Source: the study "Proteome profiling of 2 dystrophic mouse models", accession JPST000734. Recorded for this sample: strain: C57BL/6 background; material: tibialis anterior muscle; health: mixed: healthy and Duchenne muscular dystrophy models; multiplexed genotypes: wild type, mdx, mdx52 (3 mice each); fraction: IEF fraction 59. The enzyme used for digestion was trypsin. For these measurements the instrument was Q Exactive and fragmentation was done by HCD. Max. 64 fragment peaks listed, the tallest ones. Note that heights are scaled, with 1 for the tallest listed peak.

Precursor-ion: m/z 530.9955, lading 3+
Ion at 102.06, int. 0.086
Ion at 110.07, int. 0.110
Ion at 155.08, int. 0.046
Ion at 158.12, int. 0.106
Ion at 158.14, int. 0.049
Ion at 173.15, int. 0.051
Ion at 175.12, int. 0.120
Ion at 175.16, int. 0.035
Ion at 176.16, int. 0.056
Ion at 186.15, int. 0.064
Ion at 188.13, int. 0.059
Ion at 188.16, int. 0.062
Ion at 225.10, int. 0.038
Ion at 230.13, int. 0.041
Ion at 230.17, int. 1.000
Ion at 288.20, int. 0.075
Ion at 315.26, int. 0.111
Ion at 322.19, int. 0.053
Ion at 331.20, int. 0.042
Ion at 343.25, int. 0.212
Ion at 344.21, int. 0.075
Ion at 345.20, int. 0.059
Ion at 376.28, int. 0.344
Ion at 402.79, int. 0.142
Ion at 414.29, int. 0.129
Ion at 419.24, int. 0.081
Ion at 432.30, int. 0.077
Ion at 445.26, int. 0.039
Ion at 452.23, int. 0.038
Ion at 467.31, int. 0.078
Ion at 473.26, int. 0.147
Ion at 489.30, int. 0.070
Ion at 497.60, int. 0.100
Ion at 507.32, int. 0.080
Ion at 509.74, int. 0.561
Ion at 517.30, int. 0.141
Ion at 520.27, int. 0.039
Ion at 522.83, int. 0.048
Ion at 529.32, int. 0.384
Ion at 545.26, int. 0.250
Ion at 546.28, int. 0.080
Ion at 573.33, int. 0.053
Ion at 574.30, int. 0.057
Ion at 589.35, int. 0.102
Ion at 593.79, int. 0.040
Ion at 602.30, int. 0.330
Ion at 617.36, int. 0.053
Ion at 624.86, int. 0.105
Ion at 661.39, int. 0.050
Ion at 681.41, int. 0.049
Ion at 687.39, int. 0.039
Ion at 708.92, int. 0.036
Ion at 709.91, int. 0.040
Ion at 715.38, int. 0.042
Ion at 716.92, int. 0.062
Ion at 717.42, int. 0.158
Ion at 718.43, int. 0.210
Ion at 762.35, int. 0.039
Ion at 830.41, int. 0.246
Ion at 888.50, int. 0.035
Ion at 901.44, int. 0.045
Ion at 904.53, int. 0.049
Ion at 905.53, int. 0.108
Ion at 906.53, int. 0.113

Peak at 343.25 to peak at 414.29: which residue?
That is a gap of 71.04, so it matches alanine (A) (residue mass 71.04).

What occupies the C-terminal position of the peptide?
Lysine, symbol K.

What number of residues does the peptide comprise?
8 residues long.

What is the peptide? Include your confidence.
(+229.16)-IADEEAK(+229.16)K(+229.16) (prob. 99%)

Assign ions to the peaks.
230.17 is intact tag, 529.32 is b3, 376.28 is y1, 343.25 is b1, 402.79 is y3++, 414.29 is b2, 315.26 is a1, 624.86 is y7++, 589.35 is y6++, 102.06 is E immonium, 467.31 is y4++, 522.83 is y5-H2O++, 687.39 is int(EEAK(+229.16))

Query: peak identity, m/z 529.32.
At m/z 529.32: b3, corresponding to the first 3 residues (IAD), charge 1+.

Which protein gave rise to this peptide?
WD repeat-containing protein 35 (Wdr35, Q8BND3), residues 953 to 960.

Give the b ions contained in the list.
b1, b2 and b3.

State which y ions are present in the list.
y1, y3, y4, y6 and y7.